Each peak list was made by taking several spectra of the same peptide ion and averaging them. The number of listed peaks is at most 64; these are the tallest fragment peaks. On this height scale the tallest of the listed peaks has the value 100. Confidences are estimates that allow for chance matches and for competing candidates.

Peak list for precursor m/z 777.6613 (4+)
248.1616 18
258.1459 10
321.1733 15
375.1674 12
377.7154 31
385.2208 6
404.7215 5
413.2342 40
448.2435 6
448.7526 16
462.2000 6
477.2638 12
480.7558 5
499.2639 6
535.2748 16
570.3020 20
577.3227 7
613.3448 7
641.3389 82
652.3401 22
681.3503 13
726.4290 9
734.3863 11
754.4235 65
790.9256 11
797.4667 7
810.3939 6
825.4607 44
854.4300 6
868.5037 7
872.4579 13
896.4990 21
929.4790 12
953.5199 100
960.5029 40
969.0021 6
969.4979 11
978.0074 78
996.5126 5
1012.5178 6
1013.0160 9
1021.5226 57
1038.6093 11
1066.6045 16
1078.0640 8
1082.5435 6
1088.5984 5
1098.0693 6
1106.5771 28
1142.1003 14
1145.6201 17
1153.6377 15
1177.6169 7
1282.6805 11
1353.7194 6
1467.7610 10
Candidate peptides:
- RLDNAALAAGISPNYINAHGKPQSISAETK, 99%
Mods: none
Calculated mass: 3106.6160 Da
Share of listed intensity explained: 98%
Backbone bonds with an ion: 22 of 29
Protein match: 4-alpha-glucanotransferase (malQ, P15977)
Peaks accounted for:
- y2, 248.1616
- y4, 448.2435
- y5, 535.2748
- y9, 960.5029
- y9^2, 480.7558
- y10, 1088.5984
- y11, 1145.6201
- y12, 1282.6805
- y13, 1353.7194
- y14, 1467.7610
- y14^2, 734.3863
- y15^2, 790.9256
- y16^2, 872.4579
- y17^2, 929.4790
- y18^2, 978.0074
- y18^3, 652.3401
- y19^2, 1021.5226
- y19^3, 681.3503
- y20^2, 1078.0640
- y21^2, 1106.5771
- y22^2, 1142.1003
- y23^2, 1177.6169
- b3, 385.2208
- b4, 499.2639
- b5, 570.3020
- b6, 641.3389
- b6^2, 321.1733
- b7, 754.4235
- b7^2, 377.7154
- b8, 825.4607
- b8^2, 413.2342
- b9, 896.4990
- b9^2, 448.7526
- b10, 953.5199
- b10^2, 477.2638
- b11, 1066.6045
- b12, 1153.6377
- b12^2, 577.3227
- y18-18^2, 969.0021
- y18-17^2, 969.4979
- y19-18^2, 1012.5178
- y19-17^2, 1013.0160
- y21-17^2, 1098.0693
- b8-17^2, 404.7215
- a6, 613.3448
- a7, 726.4290
- a8, 797.4667
- a9, 868.5037
- a11, 1038.6093
- int(GIS), 258.1459
- int(PNY), 375.1674
- int(SPNY), 462.2000

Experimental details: The material is from Escherichia coli. The data were collected using HCD fragmentation.